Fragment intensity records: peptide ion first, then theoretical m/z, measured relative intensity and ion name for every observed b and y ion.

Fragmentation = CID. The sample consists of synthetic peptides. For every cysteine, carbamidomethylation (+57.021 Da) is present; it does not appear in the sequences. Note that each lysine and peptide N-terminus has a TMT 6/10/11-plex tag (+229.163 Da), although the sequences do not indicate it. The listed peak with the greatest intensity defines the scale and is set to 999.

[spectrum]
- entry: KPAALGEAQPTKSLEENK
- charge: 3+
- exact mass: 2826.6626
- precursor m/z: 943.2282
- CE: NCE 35
|ProductMz|relative abundance|Ion|
|---|---|---|
|294.218|21|b1^2+|
|376.276|72|y1|
|378.263|10|b3^2+|
|413.781|41|b4^2+|
|431.248|21|y5^2+|
|470.323|31|b5^2+|
|490.319|206|y2|
|498.834|21|b6^2+|
|563.355|93|b7^2+|
|587.428|690|b1|
|598.874|134|b8^2+|
|619.361|196|y3|
|653.393|72|y7^2+|
|662.903|360|b9^2+|
|684.481|21|b2|
|703.916|31|y8^2+|
|748.404|196|y4|
|752.443|741|y9^2+|
|755.518|93|b3|
|761.953|21|b11^2+|
|816.472|93|y10^2+|
|826.555|103|b4|
|851.991|484|y11^2+|
|861.488|134|y5|
|916.512|103|y12^2+|
|948.520|144|y6|
|984.098|93|b13^2+|
|996.661|51|b6|
|1001.565|144|y14^2+|
|1037.083|82|y15^2+|
|1040.640|165|b14^2+|
|1072.602|31|y16^2+|
|1105.162|453|b15^2+|
|1121.128|999|y17^2+|
|1125.703|227|b7|
|1169.683|402|b16^2+|
|1196.740|113|b8|
|1226.704|227|b17^2+|
|1305.778|82|y7|
|1324.799|422|b9|
|1406.826|21|y8|
|1503.878|402|y9|
|1522.899|41|b11|
|1631.937|41|y10|
|1702.974|31|y11|

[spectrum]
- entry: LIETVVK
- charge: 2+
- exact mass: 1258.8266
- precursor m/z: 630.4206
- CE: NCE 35
|ProductMz|relative abundance|Ion|
|---|---|---|
|343.254|819|b1|
|376.276|609|y1|
|456.338|529|b2|
|475.344|689|y2|
|574.413|330|y3|
|585.381|729|b3|
|675.460|759|y4|
|686.429|370|b4|
|785.497|500|b5|
|804.503|839|y5|
|884.565|380|b6|
|917.587|999|y6|

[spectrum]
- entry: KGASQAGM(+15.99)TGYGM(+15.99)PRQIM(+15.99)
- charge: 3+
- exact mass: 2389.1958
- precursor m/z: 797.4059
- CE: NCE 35
|ProductMz|relative abundance|Ion|
|---|---|---|
|465.792|666|b5^2+|
|501.311|666|b6^2+|
|529.822|333|b7^2+|
|603.339|666|b8^2+|
|653.863|666|b9^2+|
|660.350|999|y5|
|682.374|333|b10^2+|
|763.906|999|b11^2+|
|864.407|666|y7|
|865.934|999|b13^2+|
|1084.491|666|y9|

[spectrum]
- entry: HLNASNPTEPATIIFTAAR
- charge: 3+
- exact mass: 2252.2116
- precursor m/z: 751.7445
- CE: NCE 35
|ProductMz|relative abundance|Ion|
|---|---|---|
|246.156|18|y2|
|297.682|35|b3^2+|
|317.193|53|y3|
|333.200|35|b4^2+|
|367.229|18|b1|
|376.716|140|b5^2+|
|418.241|88|y4|
|433.738|158|b6^2+|
|480.313|18|b2|
|482.264|70|b7^2+|
|530.811|456|y10^2+|
|532.788|158|b8^2+|
|565.309|210|y5|
|594.356|35|b3|
|595.332|53|y11^2+|
|597.309|876|b9^2+|
|645.836|35|b10^2+|
|665.393|70|b4|
|678.393|315|y6|
|681.354|158|b11^2+|
|731.878|193|b12^2+|
|788.420|105|b13^2+|
|791.477|123|y7|
|794.920|18|y15^2+|
|830.439|18|y16^2+|
|844.962|140|b14^2+|
|866.468|508|b6|
|887.460|35|y17^2+|
|892.525|158|y8|
|918.496|158|b15^2+|
|944.002|70|y18^2+|
|963.521|123|b7|
|969.020|123|b16^2+|
|1004.539|70|b17^2+|
|1040.057|123|b18^2+|
|1060.615|999|y10|
|1064.569|35|b8|
|1189.658|88|y11|
|1193.611|263|b9|
|1290.664|18|b10|
|1387.758|53|y13|

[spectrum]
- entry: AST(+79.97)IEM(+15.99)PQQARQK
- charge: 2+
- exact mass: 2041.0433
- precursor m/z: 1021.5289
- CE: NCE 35
|ProductMz|relative abundance|Ion|
|---|---|---|
|301.207|20|b1|
|376.276|50|y1|
|388.239|20|b2|
|494.298|10|y6^2+|
|504.334|50|y2|
|569.253|50|b3|
|616.343|70|y8^2+|
|660.435|160|y3|
|680.864|30|y9^2+|
|682.337|30|b4|
|731.473|240|y4|
|769.865|30|b11^2+|
|811.380|380|b5|
|827.913|50|y11^2+|
|833.895|470|b12^2+|
|859.531|110|y5|
|871.429|40|y12^2+|
|958.415|999|b6|
|987.590|70|y6|
|1084.642|629|y7|
|1183.527|30|b8|
|1231.678|320|y8|
|1311.585|20|b9|
|1360.720|160|y9|
|1473.805|280|y10|
|1538.724|20|b11|
|1666.782|70|b12|

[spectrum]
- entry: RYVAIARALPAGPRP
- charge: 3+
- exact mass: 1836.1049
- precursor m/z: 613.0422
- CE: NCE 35
|ProductMz|relative abundance|Ion|
|---|---|---|
|272.172|15|y2|
|297.672|75|y6^2+|
|354.214|15|y7^2+|
|360.224|60|b4^2+|
|369.224|60|y3|
|386.271|104|b1|
|416.766|75|b5^2+|
|426.246|75|y4|
|452.284|75|b6^2+|
|467.783|30|y9^2+|
|497.283|119|y5|
|503.301|104|y10^2+|
|530.335|388|b7^2+|
|549.335|89|b2|
|559.843|358|y11^2+|
|565.853|566|b8^2+|
|594.336|999|y6|
|595.362|537|y12^2+|
|622.395|149|b9^2+|
|644.896|75|y13^2+|
|648.403|30|b3|
|670.922|45|b10^2+|
|706.440|268|b11^2+|
|707.420|194|y7|
|719.440|45|b4|
|726.428|671|y14^2+|
|734.951|641|b12^2+|
|778.457|433|y8|
|783.478|328|b13^2+|
|832.524|373|b5|
|861.528|75|b14^2+|
|903.561|45|b6|

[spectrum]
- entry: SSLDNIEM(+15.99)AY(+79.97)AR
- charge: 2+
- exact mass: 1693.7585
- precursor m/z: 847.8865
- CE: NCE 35
|ProductMz|relative abundance|Ion|
|---|---|---|
|317.202|30|b1|
|404.234|60|b2|
|489.186|70|y3|
|517.318|100|b3|
|532.218|10|y8^2+|
|560.223|100|y4|
|632.345|999|b4|
|646.273|10|y10^2+|
|689.789|30|y11^2+|
|707.258|140|y5|
|746.388|170|b5|
|836.301|60|y6|
|859.472|160|b6|
|949.385|50|y7|
|988.515|310|b7|
|1063.428|539|y8|
|1135.550|70|b8|
|1178.455|90|y9|
|1206.587|50|b9|
|1291.539|40|y10|
|1378.571|70|y11|
|1449.617|40|b10|
|1520.654|60|b11|

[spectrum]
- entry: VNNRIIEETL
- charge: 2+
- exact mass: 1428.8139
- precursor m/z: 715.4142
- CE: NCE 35
|ProductMz|relative abundance|Ion|
|---|---|---|
|233.150|30|y2|
|329.239|70|b1|
|413.758|80|b5^2+|
|443.282|50|b2|
|470.301|120|b6^2+|
|491.235|10|y4|
|494.277|10|y8^2+|
|534.822|529|b7^2+|
|557.324|30|b3|
|599.343|999|b8^2+|
|604.319|10|y5|
|649.867|739|b9^2+|
|826.510|30|b5|
|873.504|20|y7|
|939.594|100|b6|
|987.547|30|y8|
|1068.636|60|b7|
|1101.590|110|y9|
|1197.679|60|b8|

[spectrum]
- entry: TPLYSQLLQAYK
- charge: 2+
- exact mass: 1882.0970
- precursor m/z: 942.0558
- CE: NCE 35
|ProductMz|relative abundance|Ion|
|---|---|---|
|331.218|300|b1|
|376.276|290|y1|
|539.339|400|y2|
|541.355|160|b3|
|590.350|20|y8^2+|
|610.376|440|y3|
|704.418|260|b4|
|728.424|10|y10^2+|
|738.435|420|y4|
|776.950|220|y11^2+|
|791.450|130|b5|
|851.519|460|y5|
|919.509|579|b6|
|964.603|220|y6|
|1032.593|330|b7|
|1092.661|150|y7|
|1145.677|290|b8|
|1179.693|420|y8|
|1273.735|270|b9|
|1342.757|210|y9|
|1344.772|250|b10|
|1455.841|30|y10|
|1507.836|160|b11|
|1552.894|999|y11|

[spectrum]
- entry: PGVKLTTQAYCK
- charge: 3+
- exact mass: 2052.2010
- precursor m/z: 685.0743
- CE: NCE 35
|ProductMz|relative abundance|Ion|
|---|---|---|
|350.189|30|y3^2+|
|376.276|240|y1|
|384.244|110|b2|
|420.789|440|b4^2+|
|477.331|370|b5^2+|
|483.313|140|b3|
|500.260|30|y6^2+|
|527.855|619|b6^2+|
|536.306|649|y2|
|550.784|20|y7^2+|
|578.379|519|b7^2+|
|607.326|20|y8^2+|
|642.408|999|b8^2+|
|677.927|350|b9^2+|
|699.370|639|y3|
|759.458|579|b10^2+|
|770.407|749|y4|
|785.955|400|y9^2+|
|835.489|130|y10^2+|
|839.474|270|b11^2+|
|840.571|70|b4|
|864.000|200|y11^2+|
|898.465|290|y5|
|953.655|90|b5|
|999.513|330|y6|
|1054.703|60|b6|
|1100.561|240|y7|
|1155.750|30|b7|
|1213.645|120|y8|
|1283.809|30|b8|
|1354.846|30|b9|
|1517.909|40|b10|

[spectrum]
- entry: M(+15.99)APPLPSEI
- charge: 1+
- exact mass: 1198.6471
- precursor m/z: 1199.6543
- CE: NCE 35
|ProductMz|relative abundance|Ion|
|---|---|---|
|377.206|50|b1|
|445.229|70|y4|
|448.243|120|b2|
|545.295|30|b3|
|655.366|30|y6|
|752.419|999|y7|
|755.432|529|b5|
|823.456|170|y8|
|939.517|60|b7|
|1068.560|250|b8|

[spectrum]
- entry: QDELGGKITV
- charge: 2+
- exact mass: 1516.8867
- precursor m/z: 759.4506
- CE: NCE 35
|ProductMz|relative abundance|Ion|
|---|---|---|
|332.218|10|y3|
|358.229|160|b1|
|402.263|20|y6^2+|
|458.805|70|y7^2+|
|473.256|659|b2|
|593.845|739|b7^2+|
|602.298|360|b3|
|650.387|839|b8^2+|
|689.476|50|y4|
|700.911|999|b9^2+|
|715.382|240|b4|
|746.497|110|y5|
|772.404|70|b5|
|803.519|280|y6|
|829.425|40|b6|
|916.603|280|y7|
|1045.646|529|y8|
|1160.672|220|y9|
|1186.683|10|b7|

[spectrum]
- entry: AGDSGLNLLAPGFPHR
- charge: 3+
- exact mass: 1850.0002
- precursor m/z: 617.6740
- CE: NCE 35
|ProductMz|relative abundance|Ion|
|---|---|---|
|205.119|20|y3^2+|
|301.207|20|b1|
|312.178|10|y2|
|355.690|260|y6^2+|
|358.229|10|b2|
|391.209|90|y7^2+|
|409.231|120|y3|
|447.751|240|y8^2+|
|473.256|100|b3|
|504.293|110|y9^2+|
|556.299|70|y4|
|560.288|140|b4|
|561.314|130|y10^2+|
|646.367|40|y12^2+|
|689.883|50|y13^2+|
|710.373|999|y6|
|730.393|90|b6|
|747.397|40|y14^2+|
|775.907|30|y15^2+|
|781.410|410|y7|
|838.952|50|b15^2+|
|844.436|260|b7|
|894.494|150|y8|
|957.520|200|b8|
|1007.578|20|y9|
|1070.604|60|b9|
|1141.641|110|b10|